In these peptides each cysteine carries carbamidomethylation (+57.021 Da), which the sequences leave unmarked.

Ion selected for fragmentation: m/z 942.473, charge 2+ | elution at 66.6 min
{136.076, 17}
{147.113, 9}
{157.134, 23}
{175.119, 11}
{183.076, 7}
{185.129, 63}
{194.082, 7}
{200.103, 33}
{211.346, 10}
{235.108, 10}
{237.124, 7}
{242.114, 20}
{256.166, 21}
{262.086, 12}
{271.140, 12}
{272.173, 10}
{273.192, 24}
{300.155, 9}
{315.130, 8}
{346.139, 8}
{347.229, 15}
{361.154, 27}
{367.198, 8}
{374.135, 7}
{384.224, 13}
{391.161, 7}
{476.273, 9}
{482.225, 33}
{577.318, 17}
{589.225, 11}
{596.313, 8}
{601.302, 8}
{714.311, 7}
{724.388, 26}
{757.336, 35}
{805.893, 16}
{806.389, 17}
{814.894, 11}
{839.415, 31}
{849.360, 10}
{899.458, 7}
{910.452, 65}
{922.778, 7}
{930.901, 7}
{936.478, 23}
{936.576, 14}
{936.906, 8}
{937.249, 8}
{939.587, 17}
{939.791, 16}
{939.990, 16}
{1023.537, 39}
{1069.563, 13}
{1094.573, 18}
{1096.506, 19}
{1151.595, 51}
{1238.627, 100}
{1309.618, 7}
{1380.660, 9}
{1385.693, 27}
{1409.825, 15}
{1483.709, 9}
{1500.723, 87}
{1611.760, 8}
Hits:
* LAAQN[Deamidated]FSGAIADFTESIK: secure
Formula: C84H130N20O29
Calculated mass: 1882.9313 Da
Matched intensity: 65%
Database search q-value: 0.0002
Protein: Mitochondrial outer membrane 72K protein (mom72, P72802)
Observed mass: 1882.931 Da
Stretches of unproven order: L1-A2, S16-I17
Peak labels:
{136.076, 17} = ?
{147.113, 9} = y1
{157.134, 23} = a2
{175.119, 11} = ?
{183.076, 7} = ?
{185.129, 63} = b2
{194.082, 7} = ?
{200.103, 33} = internal AQ
{211.346, 10} = ?
{235.108, 10} = internal FS
{237.124, 7} = ?
{242.114, 20} = ?
{256.166, 21} = b3
{262.086, 12} = ?
{271.140, 12} = internal AAQ
{272.173, 10} = ?
{273.192, 24} = ?
{300.155, 9} = internal IAD
{315.130, 8} = internal AQN[Deamidated]
{346.139, 8} = ?
{347.229, 15} = y3
{361.154, 27} = ?
{367.198, 8} = b4-NH3
{374.135, 7} = ?
{384.224, 13} = b4
{391.161, 7} = internal QN[Deamidated]F
{476.273, 9} = y4
{482.225, 33} = b5-NH3
{577.318, 17} = y5
{589.225, 11} = ?
{596.313, 8} = ?
{601.302, 8} = ?
{714.311, 7} = ?
{724.388, 26} = y6
{757.336, 35} = ?
{805.893, 16} = y15-H2O++
{806.389, 17} = y15-H2O++ iso1
{814.894, 11} = y15++
{839.415, 31} = y7
{849.360, 10} = ?
{899.458, 7} = ?
{910.452, 65} = y8
{922.778, 7} = ?
{930.901, 7} = ?
{936.478, 23} = ?
{936.576, 14} = ?
{936.906, 8} = ?
{937.249, 8} = ?
{939.587, 17} = ?
{939.791, 16} = ?
{939.990, 16} = ?
{1023.537, 39} = y9
{1069.563, 13} = ?
{1094.573, 18} = y10
{1096.506, 19} = ?
{1151.595, 51} = y11
{1238.627, 100} = y12
{1309.618, 7} = ?
{1380.660, 9} = ?
{1385.693, 27} = y13
{1409.825, 15} = ?
{1483.709, 9} = y14-NH3
{1500.723, 87} = y14
{1611.760, 8} = y15-NH3

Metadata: Species: Synechocystis sp. PCC 6803 substr. GT-I. The study asks why oscillating transcription under day-night cycles does not translate into oscillating protein levels in cyanobacteria. Synechocystis sp. PCC 6803 was grown in a turbidostat photobioreactor under an artificial sinusoidal day-night light regime and sampled at five diurnal time points in duplicate. The runs are the shotgun proteomics layer of a transcriptome, translatome and proteome comparison. Recorded for this sample: strain: PCC 6803 substrain GT-I; material: cells; medium: BG-11; setting: turbidostat photobioreactor, artificial day-night light regime, 7% CO2. Digested with trypsin. Instrument and fragmentation method: Q Exactive HF, HCD.